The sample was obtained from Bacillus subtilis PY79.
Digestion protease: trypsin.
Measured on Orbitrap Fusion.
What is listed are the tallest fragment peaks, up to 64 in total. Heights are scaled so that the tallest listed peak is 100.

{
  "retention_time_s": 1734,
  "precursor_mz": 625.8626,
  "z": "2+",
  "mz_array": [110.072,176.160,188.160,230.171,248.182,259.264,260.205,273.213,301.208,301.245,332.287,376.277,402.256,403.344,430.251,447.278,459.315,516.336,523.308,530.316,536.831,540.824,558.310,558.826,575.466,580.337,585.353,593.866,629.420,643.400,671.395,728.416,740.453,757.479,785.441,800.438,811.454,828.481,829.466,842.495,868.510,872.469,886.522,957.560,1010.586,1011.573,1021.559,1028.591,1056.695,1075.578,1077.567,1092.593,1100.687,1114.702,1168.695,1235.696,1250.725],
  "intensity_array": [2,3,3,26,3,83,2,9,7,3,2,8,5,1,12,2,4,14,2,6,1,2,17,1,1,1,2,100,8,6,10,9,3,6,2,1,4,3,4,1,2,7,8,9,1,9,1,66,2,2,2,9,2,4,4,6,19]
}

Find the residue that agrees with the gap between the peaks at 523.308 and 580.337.
Gap of 57.029 observed, consistent with residue mass 57.021 for glycine (G).

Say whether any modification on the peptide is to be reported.
Yes. Present: a TMT 6/10/11-plex tag on the N-terminus, oxidation on M6 and a TMT 6/10/11-plex tag on K7.

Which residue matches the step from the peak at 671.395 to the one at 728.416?
The match is glycine (G): gap 57.021, residue mass 57.021.

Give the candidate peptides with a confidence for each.
[TMT6plex]-AEQLGM[Oxidation]K[TMT6plex] [near certain, 99%]

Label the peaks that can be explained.
376.277 = y1+ | 523.308 = y2+ | 580.337 = y3+ | 301.208 = b1+ | 430.251 = b2+ | 558.310 = b3+ | 671.395 = b4+ | 728.416 = b5+ | 459.315 = y2-CH4SO+ | 516.336 = y3-CH4SO+ | 629.420 = y4-CH4SO+ | 757.479 = y5-CH4SO+ | 886.522 = y6-CH4SO+ | 811.454 = b6-CH4SO+ | 273.213 = a1+ | 402.256 = a2+ | 530.316 = a3+ | 643.400 = a4+ | 593.866 = parent-CH4SO++ | 1250.725 = parent+ | 230.171 = whole tag

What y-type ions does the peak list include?
y1, y2 and y3.